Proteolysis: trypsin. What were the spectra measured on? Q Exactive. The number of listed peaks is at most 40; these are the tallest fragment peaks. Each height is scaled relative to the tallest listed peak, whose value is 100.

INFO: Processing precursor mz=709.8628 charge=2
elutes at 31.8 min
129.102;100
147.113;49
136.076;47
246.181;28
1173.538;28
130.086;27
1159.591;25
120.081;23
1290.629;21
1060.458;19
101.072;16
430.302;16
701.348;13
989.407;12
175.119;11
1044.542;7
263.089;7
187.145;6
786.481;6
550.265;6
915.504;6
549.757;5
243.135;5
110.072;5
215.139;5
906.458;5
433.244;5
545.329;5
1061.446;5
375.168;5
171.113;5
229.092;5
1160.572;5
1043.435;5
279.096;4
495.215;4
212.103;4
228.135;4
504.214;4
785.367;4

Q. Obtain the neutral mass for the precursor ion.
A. 1417.711 Da, the result of (m/z minus 1.00728) times 2.

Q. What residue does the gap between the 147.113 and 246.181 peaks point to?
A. The spacing comes out at 99.068. That corresponds to valine (V), residue mass 99.068.

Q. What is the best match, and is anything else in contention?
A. KMDEEQLDALVK
Est. probability: 0.99

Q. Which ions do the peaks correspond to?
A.
ion	m/z
imm Q	101.072
y(1)-H2O	129.102
y(1)-NH3	130.086
y(1)	147.113
y(2)	246.181
b(3)	375.168
y(4)	430.302
b(8)^2	495.215
b(4)	504.214
y(5)	545.329
precursor-NH3^2	701.348
y(7)	786.481
y(8)	915.504
b(8)	989.407
b(9)-NH3	1043.435
y(9)	1044.542
b(9)	1060.458
y(10)	1159.591
b(10)	1173.538
y(11)	1290.629

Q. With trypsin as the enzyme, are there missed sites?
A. No cut occurred after K1, so the count is 1.

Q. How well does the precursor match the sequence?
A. Calculated m/z: 709.8634; error: -0.9 ppm.

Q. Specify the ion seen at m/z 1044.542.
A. m/z 1044.542 is y(9): the last 9 residues (EEQLDALVK), charge 1+.